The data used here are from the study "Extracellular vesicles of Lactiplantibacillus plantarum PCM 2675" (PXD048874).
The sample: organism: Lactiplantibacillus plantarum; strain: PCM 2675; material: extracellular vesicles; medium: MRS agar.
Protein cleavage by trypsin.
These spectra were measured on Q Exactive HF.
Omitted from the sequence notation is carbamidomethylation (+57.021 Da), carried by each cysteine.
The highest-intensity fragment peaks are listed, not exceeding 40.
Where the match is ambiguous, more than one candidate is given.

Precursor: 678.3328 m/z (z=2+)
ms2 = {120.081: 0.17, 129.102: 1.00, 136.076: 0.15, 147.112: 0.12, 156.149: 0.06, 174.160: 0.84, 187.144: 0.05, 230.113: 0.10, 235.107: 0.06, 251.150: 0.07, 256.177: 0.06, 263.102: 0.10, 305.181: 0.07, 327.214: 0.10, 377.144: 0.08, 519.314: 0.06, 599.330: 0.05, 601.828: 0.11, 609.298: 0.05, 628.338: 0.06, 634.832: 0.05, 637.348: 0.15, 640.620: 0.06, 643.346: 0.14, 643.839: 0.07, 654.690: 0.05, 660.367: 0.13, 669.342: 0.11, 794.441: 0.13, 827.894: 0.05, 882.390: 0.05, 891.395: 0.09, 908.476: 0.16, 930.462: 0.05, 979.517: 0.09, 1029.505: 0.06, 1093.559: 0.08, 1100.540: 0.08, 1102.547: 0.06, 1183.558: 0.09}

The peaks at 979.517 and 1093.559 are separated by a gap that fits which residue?
Delta = 114.042; match: asparagine (N) (residue mass 114.043).

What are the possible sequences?
FN(+0.98)NANFQTIGTK
Certainty: very strong

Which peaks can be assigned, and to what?
147.11 = y_1, 305.18 = y_3, 519.31 = y_5, 794.44 = y_7, 908.48 = y_8, 979.52 = y_9, 1093.56 = y_10, 263.10 = b_2, 377.14 = b_3, 129.10 = y_1-H2O, 235.11 = a_2, 120.08 = imm. F

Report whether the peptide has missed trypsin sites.
None.